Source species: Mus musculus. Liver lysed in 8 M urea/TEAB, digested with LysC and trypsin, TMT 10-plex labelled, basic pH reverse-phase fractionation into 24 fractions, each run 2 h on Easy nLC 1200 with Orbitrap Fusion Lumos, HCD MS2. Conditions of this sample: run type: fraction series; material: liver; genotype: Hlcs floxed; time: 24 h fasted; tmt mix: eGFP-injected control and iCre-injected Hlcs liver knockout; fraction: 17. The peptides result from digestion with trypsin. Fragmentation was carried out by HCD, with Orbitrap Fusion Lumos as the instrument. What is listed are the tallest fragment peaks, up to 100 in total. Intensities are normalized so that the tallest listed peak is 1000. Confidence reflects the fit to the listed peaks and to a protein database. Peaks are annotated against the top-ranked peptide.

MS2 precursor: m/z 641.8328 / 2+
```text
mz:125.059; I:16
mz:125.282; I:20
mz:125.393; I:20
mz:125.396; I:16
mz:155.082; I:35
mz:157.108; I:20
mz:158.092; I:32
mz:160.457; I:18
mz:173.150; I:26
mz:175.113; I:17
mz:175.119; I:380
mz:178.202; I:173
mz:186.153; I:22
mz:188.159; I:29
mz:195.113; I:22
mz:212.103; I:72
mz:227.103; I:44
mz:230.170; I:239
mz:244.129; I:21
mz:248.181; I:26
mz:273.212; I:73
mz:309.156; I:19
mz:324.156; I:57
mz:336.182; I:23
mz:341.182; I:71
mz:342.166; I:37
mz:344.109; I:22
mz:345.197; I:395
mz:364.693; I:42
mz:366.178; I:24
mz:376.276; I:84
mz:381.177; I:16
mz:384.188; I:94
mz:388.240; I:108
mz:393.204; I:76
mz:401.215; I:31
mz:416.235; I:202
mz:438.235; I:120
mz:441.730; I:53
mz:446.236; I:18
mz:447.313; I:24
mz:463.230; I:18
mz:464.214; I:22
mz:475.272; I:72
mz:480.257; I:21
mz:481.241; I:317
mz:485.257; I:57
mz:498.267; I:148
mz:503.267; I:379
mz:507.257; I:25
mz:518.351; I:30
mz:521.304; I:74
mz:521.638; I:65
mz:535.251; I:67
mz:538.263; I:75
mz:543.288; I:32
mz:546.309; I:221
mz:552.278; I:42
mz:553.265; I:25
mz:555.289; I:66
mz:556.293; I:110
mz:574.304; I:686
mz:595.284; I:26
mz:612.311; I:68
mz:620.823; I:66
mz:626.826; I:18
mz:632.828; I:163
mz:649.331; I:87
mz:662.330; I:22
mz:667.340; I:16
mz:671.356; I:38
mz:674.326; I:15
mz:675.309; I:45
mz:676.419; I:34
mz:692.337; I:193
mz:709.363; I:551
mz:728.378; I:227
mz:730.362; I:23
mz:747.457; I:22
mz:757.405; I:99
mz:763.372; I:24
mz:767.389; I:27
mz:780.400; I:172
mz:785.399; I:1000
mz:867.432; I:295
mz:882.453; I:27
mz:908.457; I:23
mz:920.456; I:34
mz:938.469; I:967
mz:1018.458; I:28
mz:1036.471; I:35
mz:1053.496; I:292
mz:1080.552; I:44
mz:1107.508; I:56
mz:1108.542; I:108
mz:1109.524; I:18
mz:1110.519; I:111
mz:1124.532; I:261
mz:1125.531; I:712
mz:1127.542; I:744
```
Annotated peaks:
- y(1) +R, 175.119
- y(3) +PE, 401.215
- y(4) +P, 498.267
- y(5) +G, 555.289
- y(6) +G, 612.311
- y(7) +P, 709.363
- y(8) +A, 780.400
- y(9) +S, 867.432
- y(10) +A, 938.469
- b(1) +(+229.16)-D, 345.197
- b(2) +A, 416.235
- b(3) +S, 503.267
- b(4) +A, 574.304
- b(5) +P, 671.356
- b(6) +G, 728.378
- b(7) +G, 785.399
- b(8) +P, 882.453
- b(10) +PE, 1108.542
- y(1)-H2O, 157.108
- y(1)-NH3, 158.092
- y(3)-NH3, 384.188
- y(4)-H2O, 480.257
- y(4)-NH3, 481.241
- y(5)-NH3, 538.263
- y(6)-NH3, 595.284
- y(7)-NH3, 692.337
- y(8)-NH3, 763.372
- y(10)-H2O, 920.456
- b(3)-H2O, 485.257
- b(4)-H2O, 556.293
- b(7)-H2O, 767.389
- a(2), 388.240
- a(3), 475.272
- a(4), 546.309
- a(7), 757.405
- a(10), 1080.552
- prec-H2O++, 632.828
- int. PG, 155.082
- int. PP, 195.113
- int. PGG, 212.103
- int. PE, 227.103
- int. PGGP, 309.156
- int. PPE, 324.156
- int. GPPE, 381.177
- int. PGGPPE, 535.251
- intact tag, 230.170
Plausible peptides: {"(+229.16)-DASAPGGPPER": "high, 99%"}
Modified residues: a TMT 6/10/11-plex tag on the N-terminus
Monoisotopic mass: 1281.6516 Da
Error: -0.4 ppm
Matched intensity: 67%
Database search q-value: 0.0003
Species: Mus musculus
Neutral mass: 1281.651 Da